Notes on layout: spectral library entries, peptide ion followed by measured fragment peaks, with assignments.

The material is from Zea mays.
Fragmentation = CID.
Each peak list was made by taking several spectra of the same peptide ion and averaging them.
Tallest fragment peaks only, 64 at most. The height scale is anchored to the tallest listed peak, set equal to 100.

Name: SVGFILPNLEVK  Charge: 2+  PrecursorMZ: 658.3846
• [699.39,100] y6
• [812.47,72] y7
• [925.56,49] y8
• [1129.65,36] y10
• [504.27,19] b5
• [363.20,18] a4
• [391.19,15] b4
• [318.17,9] int. GFI
• [454.22,9] int. PNLE
• [244.12,7] b3
• [486.26,7] b5-H2O
• [649.37,6] prec-H2O(2+)
• [617.35,6] b6
• [553.29,5] int. PNLEV
• [1073.63,5] y9 isotope
• [1072.63,5] y9
• [567.30,5]
• [599.34,5] b6-H2O
• [603.34,5]
• [476.28,4] a5
• [682.36,4] y6-NH3
• [602.34,4] y5
• [373.18,4] b4-H2O
• [357.21,3] y3-H2O
• [431.26,3] int. GFIL
• [536.81,3] y9(2+)
• [666.37,3]
• [458.26,3]
• [589.36,3] a6
• [884.48,3]
• [794.46,2] y7-H2O
• [375.22,2] y3
• [600.36,2]
• [628.33,2]
• [345.18,2]
• [488.30,2] y4
• [389.25,2]
• [187.10,2] b2
• [613.32,2]
• [305.16,2]
• [756.45,2]
• [468.27,2]
• [206.10,2]
• [459.26,2]
• [572.34,2]
• [255.17,2]
• [780.44,1]
• [860.44,1]
• [478.28,1]
• [868.25,1]
• [751.46,1]
• [426.23,1]
• [541.32,1]
• [441.23,1]
• [635.37,1]
• [680.39,1]
• [785.91,1]
• [820.44,1]
• [328.16,1]
• [681.37,1] y6-H2O
• [779.45,1]
• [926.47,1]
• [199.18,1]
• [702.39,1]
Conf.: 99%

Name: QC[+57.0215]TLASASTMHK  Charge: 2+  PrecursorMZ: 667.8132
• [832.39,100] y8
• [761.35,97] y7
• [659.29,75] prec-NH3(2+)
• [373.11,43] b3-NH3
• [486.19,35] b4-NH3
• [674.32,34] y6
• [603.28,29] y5
• [945.47,21] y9
• [557.23,19] b5-NH3
• [458.20,16]
• [468.18,16]
• [1046.52,15] y10
• [355.10,13]
• [282.10,11]
• [814.37,10] y8-H2O
• [272.07,9] b2-NH3
• [284.17,9] y2
• [650.28,9]
• [658.83,9]
• [349.18,8]
• [615.24,8]
• [516.25,8] y4
• [697.29,7]
• [626.25,7]
• [743.34,7] y7-H2O
• [644.26,7] b6-NH3
• [440.19,7]
• [633.26,6]
• [327.10,6]
• [473.24,6] y9(2+)
• [686.28,5]
• [523.76,5] y10(2+)
• [587.25,5]
• [704.29,4]
• [345.12,4]
• [415.21,3] y3
• [715.30,3] b7-NH3
Conf.: 99%